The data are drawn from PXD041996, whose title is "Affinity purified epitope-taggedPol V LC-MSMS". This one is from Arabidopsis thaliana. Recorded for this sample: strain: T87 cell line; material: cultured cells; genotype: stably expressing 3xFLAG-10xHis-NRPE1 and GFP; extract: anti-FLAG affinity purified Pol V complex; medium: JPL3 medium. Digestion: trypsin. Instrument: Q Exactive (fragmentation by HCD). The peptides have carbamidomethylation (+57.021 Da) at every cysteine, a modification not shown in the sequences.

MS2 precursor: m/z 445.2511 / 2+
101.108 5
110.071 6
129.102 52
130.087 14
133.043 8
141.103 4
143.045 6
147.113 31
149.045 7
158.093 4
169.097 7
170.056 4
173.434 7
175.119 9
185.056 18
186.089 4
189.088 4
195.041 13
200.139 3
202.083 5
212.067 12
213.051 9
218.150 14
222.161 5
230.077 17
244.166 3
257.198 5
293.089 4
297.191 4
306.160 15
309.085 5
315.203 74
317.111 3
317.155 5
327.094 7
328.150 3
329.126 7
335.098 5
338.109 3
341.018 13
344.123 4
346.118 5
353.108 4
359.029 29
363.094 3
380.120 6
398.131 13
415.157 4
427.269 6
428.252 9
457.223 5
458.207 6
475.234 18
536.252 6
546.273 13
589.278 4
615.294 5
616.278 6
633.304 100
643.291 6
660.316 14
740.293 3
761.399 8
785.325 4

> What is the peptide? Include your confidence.
KKPTEMR
Confidence: very strong, 98%
Other candidates: none

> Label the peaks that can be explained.
- y1, 175.119
- y2, 306.160
- y4, 536.252
- y5, 633.304
- y5²⁺, 317.155
- y6, 761.399
- b2, 257.198
- y1-NH3, 158.093
- y5-H2O, 615.294
- y5-NH3, 616.278
- a1, 101.108
- int. PTE, 328.150
Probable co-eluting peptide: DNNACPAK, 2+, precursor 445.20. Ions: y1 147.113, y2 218.150, b2 230.077, y3 315.203, b3 344.123, b4 415.157, y4 475.234, y5 546.273, y6 660.316